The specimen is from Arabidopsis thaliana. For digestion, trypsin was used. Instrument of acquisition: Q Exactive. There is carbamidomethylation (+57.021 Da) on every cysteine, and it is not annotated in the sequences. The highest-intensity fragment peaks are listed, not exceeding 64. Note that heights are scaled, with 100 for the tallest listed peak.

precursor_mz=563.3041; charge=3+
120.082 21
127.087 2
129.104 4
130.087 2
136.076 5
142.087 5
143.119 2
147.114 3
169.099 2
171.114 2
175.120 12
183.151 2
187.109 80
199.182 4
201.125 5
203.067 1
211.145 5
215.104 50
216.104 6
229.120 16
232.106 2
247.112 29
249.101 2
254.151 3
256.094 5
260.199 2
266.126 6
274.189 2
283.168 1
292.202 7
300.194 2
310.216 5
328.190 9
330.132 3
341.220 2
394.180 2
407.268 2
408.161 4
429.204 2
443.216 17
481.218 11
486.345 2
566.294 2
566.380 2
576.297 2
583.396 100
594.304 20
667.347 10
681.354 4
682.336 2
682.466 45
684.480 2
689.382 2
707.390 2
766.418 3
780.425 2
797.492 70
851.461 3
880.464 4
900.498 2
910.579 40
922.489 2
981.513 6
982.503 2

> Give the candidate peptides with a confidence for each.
{"HQSQLITNVMEFIK": "99%"}

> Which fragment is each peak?
147.114  y1
260.199  y2
407.268  y3
667.347  y5
766.418  y6
880.464  y7
981.513  y8
266.126  b2
481.218  b4
594.304  b5
707.390  b6
922.489  b8
129.104  y1-H2O
130.087  y1-NH3
249.101  b2-NH3
232.106  b4-H2O^2
576.297  b5-H2O
689.382  b6-H2O
120.082  F immonium

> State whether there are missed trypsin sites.
None were missed.

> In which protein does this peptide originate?
Alpha/beta-Hydrolases superfamily protein (At1g29840, F4I353), residues 292 to 305; number of other genes with the same peptide: 4.

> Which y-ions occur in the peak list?
y1, y2, y3, y5, y6, y7 and y8.